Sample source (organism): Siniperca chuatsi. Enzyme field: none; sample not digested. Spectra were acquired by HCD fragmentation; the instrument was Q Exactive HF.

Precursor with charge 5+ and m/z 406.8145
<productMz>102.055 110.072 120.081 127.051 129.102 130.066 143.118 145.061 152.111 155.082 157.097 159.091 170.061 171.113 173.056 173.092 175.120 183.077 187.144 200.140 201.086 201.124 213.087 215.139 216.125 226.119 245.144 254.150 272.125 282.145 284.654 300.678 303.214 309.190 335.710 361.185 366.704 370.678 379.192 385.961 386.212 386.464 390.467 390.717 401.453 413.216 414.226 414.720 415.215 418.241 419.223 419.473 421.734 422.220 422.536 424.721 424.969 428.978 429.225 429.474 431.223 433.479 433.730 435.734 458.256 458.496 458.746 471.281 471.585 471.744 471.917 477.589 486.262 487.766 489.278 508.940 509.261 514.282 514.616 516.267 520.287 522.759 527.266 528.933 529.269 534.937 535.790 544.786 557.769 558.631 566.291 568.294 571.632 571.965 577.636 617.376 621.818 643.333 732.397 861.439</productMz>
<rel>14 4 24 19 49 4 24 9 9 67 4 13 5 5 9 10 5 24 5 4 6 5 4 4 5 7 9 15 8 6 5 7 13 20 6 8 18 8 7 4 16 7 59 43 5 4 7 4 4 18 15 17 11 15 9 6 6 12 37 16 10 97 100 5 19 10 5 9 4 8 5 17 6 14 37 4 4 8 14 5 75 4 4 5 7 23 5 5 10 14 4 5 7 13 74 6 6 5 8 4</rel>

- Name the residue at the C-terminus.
  K (lysine).

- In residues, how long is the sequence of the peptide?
  Length: 17 residues.

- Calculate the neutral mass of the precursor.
  2029.036 Da, where the mass equals 5 times (m/z − 1.00728).

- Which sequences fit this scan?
  EAVGDWRKNIEDKADRK
Match probability: 0.99
Close rivals: none

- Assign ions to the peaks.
  102.055 = a1+ | 129.102 = y1-H2O+ | 152.111 = y2++ | 159.091 = immonium W | 173.092 = a2+ | 183.077 = b2-H2O+ | 201.086 = b2+ | 245.144 = y4++ | 272.125 = int(VGD) | 282.145 = b3-H2O+ | 300.678 = y5-NH3++ | 303.214 = y2+ | 309.190 = y5++ | 366.704 = y6++ | 418.241 = y3+ | 422.220 = y7-H2O++ | 431.223 = y7++ | 458.256 = y11+++ | 471.281 = int(WRK) | 471.744 = b8++ | 487.766 = y8++ | 489.278 = y4+ | 520.287 = y12+++ | 535.790 = y9-H2O++ | 544.786 = y9++ | 558.631 = y13+++ | 577.636 = y14+++ | 617.376 = y5+ | 732.397 = y6+ | 861.439 = y7+

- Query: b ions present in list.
  b2 and b8.

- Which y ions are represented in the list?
  y2, y3, y4, y5, y6, y7, y8, y9, y11, y12, y13 and y14.